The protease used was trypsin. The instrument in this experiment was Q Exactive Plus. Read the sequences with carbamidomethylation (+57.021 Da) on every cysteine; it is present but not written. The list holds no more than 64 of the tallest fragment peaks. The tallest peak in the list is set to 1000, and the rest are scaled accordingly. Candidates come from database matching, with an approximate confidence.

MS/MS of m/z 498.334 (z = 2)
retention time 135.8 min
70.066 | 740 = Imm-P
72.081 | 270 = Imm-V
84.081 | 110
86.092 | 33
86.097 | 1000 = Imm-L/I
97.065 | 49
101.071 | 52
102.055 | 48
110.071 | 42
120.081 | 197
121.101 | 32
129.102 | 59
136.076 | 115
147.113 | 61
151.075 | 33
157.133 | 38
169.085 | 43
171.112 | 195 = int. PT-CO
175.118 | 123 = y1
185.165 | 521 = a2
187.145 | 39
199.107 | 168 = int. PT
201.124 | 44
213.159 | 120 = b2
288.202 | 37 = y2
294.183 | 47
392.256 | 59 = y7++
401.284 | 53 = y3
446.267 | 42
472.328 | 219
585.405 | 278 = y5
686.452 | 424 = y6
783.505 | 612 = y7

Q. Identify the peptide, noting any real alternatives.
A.
1. VIPTLALLR, probability 0.99